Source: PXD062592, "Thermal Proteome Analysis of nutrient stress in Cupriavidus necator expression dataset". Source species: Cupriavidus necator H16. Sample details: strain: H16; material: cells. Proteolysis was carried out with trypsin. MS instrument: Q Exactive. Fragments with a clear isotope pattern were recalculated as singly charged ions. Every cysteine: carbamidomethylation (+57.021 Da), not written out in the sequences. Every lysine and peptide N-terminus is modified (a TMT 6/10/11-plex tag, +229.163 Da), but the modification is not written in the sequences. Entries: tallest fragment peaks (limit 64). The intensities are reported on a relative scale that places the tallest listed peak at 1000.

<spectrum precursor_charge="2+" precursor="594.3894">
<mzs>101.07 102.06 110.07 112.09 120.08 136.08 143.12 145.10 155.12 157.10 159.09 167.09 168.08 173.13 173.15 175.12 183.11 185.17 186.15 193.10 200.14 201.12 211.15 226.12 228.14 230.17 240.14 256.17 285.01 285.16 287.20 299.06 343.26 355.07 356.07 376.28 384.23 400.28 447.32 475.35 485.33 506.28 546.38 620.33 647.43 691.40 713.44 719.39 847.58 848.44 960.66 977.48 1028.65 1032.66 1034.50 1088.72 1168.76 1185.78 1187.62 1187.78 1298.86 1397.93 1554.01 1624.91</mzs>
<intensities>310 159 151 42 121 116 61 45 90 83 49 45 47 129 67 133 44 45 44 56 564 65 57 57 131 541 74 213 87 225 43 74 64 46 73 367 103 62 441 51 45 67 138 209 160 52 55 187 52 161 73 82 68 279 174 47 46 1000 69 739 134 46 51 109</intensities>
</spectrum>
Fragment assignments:
376.28 → y1+ +K
475.35 → y2+ +V
287.20 → b1+ +G
400.28 → b2+ +L
713.44 → b5+ +LAE
1187.78 → p+
102.06 → E immonium
230.17 → whole tag
Potential peptides:
1. GLLAEVK [65%]
Measured neutral mass: 1186.764 Da